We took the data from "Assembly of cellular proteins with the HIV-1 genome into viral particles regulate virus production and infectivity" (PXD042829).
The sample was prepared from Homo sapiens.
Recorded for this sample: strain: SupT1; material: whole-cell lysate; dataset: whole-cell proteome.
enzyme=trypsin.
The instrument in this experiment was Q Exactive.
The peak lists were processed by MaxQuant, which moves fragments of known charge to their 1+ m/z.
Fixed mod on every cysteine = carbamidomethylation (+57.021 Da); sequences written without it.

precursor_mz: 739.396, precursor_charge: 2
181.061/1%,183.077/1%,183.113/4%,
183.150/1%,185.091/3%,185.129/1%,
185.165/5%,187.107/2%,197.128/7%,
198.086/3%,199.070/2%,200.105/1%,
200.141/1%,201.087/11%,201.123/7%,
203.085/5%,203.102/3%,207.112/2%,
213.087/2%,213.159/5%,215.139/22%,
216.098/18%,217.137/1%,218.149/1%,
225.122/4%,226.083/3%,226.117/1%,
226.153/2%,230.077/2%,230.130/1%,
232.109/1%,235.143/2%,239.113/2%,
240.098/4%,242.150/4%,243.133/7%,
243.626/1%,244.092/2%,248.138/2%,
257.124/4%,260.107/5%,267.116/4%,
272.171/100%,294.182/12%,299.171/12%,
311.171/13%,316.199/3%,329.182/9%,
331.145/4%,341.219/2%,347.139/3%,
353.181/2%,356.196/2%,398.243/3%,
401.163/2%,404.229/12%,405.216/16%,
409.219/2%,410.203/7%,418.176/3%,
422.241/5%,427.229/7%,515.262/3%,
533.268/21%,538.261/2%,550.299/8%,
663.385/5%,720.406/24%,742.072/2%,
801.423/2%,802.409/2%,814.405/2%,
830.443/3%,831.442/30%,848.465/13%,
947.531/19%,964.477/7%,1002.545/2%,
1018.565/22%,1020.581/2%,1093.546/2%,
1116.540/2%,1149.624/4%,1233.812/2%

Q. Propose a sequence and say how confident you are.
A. LSQMAVQGLQQFK, probability 99%

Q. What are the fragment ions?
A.
- 831.44: y7-NH3+
- 720.41: y6+
- 1018.57: y9+
- 533.27: y4-NH3+
- 947.53: y8+
- 405.22: y3-NH3+
- 848.47: y7+
- 311.17: b3-H2O+
- 404.23: y3-H2O+
- 299.17: int AVQ
- 294.18: y2+
- 329.18: b3+
- 550.30: y4+
- 427.23: int QGLQ
- 201.12: b2+
- 663.39: y5+
- 422.24: y3+
- 331.15: int QMA
- 183.11: b2-H2O+
- 347.14: int SQM
- 418.18: int SQMA
- 398.24: int VQGL
- 356.20: int AVQG

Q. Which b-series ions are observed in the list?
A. b2 and b3.

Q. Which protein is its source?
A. Translocation protein SEC63 homolog (SEC63, Q9UGP8), residues 369 to 381.